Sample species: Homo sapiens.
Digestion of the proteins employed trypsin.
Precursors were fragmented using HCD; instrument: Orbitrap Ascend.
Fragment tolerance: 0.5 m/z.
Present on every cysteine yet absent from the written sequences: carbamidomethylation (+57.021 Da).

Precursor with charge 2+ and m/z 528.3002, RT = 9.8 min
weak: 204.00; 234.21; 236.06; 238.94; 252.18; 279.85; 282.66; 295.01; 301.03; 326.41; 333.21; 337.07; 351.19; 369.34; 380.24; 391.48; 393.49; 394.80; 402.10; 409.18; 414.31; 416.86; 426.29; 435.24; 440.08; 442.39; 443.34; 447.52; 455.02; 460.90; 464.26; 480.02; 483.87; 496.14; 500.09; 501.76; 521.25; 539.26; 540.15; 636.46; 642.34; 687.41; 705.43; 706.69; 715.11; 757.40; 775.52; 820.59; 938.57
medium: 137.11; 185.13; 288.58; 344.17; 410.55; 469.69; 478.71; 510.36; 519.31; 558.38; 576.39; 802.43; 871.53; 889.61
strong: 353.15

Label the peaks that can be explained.
y(1) +R[Label:13C(6)15N(4)]	185.13
y(4) +PQR[Label:13C(6)15N(4)]	576.39
y(4)²⁺	288.58
y(7)²⁺ +K[Label:13C(6)15N(2)]DE	478.71
b(7)	871.53
y(4)-H2O	558.38
y(6)-H2O	802.43
y(7)-H2O	938.57
y(5)-H2O²⁺ or b(6)-H2O²⁺	344.17
y(5)²⁺ or b(6)²⁺	353.15
precursor-H2O²⁺	519.31

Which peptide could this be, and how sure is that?
VK[Label:13C(6)15N(2)]DEPQR[Label:13C(6)15N(4)]R[Label:13C(6)15N(4)]
How sure: 99%

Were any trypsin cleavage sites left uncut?
No, none.

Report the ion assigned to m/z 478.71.
You are looking at y(7)²⁺ at m/z 478.71, which corresponds to the last 7 residues (KDEPQRR), charge 2+.

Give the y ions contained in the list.
y1, y4 and y7.

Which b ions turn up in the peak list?
b7.